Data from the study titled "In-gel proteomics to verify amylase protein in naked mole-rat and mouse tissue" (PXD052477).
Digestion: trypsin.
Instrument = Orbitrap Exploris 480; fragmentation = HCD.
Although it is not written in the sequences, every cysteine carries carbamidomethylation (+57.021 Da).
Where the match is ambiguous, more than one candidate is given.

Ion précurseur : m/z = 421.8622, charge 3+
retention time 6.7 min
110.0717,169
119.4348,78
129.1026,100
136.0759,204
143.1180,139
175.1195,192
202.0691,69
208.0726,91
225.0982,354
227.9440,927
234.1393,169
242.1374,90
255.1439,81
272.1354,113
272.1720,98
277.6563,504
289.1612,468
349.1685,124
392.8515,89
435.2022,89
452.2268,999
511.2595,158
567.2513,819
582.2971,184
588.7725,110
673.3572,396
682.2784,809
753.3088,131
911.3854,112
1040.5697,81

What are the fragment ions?
y1 +R = 175.1195; y2 +N = 289.1612; y3 +Y = 452.2268; y4 +D = 567.2513; y5 +D = 682.2784; y6 +A = 753.3088; y8 +SA = 911.3854; y10²⁺ +HK = 588.7725; y10³⁺ = 392.8515; b2 +SH = 225.0982; b5 +KSA = 511.2595; b6 +A = 582.2971; b7²⁺ +D = 349.1685; y2-NH3 = 272.1354; y3-NH3 = 435.2022; imm(H) = 110.0717; imm(Y) = 136.0759

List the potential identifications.
SHKSAADDYNR
Conf.: 99%
Other contenders: none in contention